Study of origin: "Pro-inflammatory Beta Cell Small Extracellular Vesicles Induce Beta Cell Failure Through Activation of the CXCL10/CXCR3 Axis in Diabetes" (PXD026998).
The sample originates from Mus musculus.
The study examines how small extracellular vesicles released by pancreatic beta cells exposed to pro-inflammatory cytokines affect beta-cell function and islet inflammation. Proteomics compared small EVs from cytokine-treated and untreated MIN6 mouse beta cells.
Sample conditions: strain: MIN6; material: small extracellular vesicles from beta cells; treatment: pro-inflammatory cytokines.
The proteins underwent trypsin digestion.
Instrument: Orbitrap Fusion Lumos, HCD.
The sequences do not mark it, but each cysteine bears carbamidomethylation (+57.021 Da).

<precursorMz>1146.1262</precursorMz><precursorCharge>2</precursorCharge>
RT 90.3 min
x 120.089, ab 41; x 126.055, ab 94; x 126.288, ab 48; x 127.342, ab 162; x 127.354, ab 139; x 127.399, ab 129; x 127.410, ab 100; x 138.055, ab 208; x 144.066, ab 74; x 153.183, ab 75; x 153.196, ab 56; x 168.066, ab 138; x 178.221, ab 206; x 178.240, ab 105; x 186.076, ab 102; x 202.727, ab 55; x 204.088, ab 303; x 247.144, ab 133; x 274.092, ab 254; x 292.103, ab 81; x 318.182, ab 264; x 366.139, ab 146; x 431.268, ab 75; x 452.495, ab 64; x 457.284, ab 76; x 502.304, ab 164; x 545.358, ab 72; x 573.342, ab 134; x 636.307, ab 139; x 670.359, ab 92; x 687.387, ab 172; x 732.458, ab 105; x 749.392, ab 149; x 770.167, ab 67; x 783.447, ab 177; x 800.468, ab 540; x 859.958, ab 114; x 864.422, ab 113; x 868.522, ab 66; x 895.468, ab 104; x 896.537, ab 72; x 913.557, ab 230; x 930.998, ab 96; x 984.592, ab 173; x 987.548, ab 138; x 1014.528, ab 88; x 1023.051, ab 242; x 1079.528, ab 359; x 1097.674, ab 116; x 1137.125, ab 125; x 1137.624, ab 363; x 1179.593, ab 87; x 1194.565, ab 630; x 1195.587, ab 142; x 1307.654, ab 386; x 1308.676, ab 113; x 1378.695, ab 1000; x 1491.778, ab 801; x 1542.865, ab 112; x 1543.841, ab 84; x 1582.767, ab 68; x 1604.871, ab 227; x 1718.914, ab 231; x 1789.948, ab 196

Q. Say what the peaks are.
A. y5+ (636.307) | y6+ +L (749.392) | y7+ +D (864.422) | y9+ +SK (1079.528) | y10+ +D (1194.565) | y11+ +I (1307.654) | y12+ +A (1378.695) | y13+ +I (1491.778) | y14+ +L (1604.871) | y15+ +N (1718.914) | y15++ (859.958) | y16+ +A (1789.948) | y16++ (895.468) | y17++ +A (930.998) | y18++ +L (987.548) | y19++ +A (1023.051) | b2+ +VF (247.144) | b3+ +A (318.182) | b4+ +L (431.268) | b5+ +A (502.304) | b6+ +A (573.342) | b7+ +N (687.387) | b8+ +L (800.468) | b9+ +I (913.557) | b10+ +A (984.592) | b11+ +I (1097.674) | b15+ (1542.865) | b7-NH3+ (670.359) | b8-NH3+ (783.447) | b9-NH3+ (896.537) | b19-H2O++ (1014.528) | parent-H2O++ (1137.125) | parent-NH3++ (1137.624)

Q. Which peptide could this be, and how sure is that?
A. VFALAANLIAIDSKDLCETVK - high, 99%

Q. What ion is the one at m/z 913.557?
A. For m/z 913.557, the assignment is b9+: the first 9 residues (VFALAANLI), charge 1+.

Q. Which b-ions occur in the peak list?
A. b2, b3, b4, b5, b6, b7, b8, b9, b10, b11 and b15.

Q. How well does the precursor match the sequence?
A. From the calculated m/z, 1146.1194, an error of +5.9 ppm follows.

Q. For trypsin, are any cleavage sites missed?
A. 1, located after K14.